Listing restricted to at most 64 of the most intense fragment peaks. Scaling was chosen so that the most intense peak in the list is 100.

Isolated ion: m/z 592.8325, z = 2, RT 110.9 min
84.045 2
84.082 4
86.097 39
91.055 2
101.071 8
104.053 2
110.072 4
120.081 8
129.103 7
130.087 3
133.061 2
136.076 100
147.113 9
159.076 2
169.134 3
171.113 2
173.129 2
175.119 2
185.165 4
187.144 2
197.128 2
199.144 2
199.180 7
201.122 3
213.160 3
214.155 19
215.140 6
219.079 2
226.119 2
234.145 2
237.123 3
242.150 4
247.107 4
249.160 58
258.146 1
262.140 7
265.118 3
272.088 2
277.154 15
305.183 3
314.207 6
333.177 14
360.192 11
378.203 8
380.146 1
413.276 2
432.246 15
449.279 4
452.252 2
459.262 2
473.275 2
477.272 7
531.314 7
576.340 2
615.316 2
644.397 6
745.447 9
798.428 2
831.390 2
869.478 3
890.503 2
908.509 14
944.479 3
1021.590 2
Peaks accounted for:
* 147.113 = y1 +K
* 262.140 = y2 +D
* 333.177 = y3 +A
* 432.246 = y4 +V
* 531.314 = y5 +V
* 644.397 = y6 +L
* 745.447 = y7 +T
* 908.509 = y8 +Y
* 1021.590 = y9 +L
* 277.154 = b2 +YL
* 129.103 = y1-H2O
* 130.087 = y1-NH3
* 890.503 = y8-H2O
* 249.160 = a2
* 171.113 = VA internal
* 185.165 = LV-CO internal
* 187.144 = TL-CO internal
* 197.128 = TL-H2O internal
* 199.144 = VV internal
* 213.160 = LV internal
* 215.140 = TL internal
* 237.123 = YT-CO internal
* 247.107 = YT-H2O internal
* 265.118 = YT internal
* 314.207 = TLV internal
* 360.192 = LYT-H2O internal
* 378.203 = LYT internal
* 413.276 = TLVV internal
* 477.272 = YTLV internal
* 84.082 = imm K-NH3
* 86.097 = imm L/I
* 136.076 = imm Y
Putative peptide: YLYTLVVADK
Estimated probability: 99%
Modified residues: none
Formula: C57H89N11O16
Theoretical neutral mass: 1183.6489 Da
Precursor mass error: +1.3 ppm
Explained intensity: 78%
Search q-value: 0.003
From protein: Large ribosomal subunit protein eL38 (rpl-38, O17570)
Position in protein: 41-50
Taxon: Caenorhabditis elegans
Neutral mass: 1183.650 Da

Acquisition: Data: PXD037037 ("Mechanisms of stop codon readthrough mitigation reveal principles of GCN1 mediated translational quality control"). Species in the dataset: Caenorhabditis elegans and Homo sapiens. Peptides were generated by digestion with trypsin. Instrument and fragmentation method: Q Exactive HF, HCD.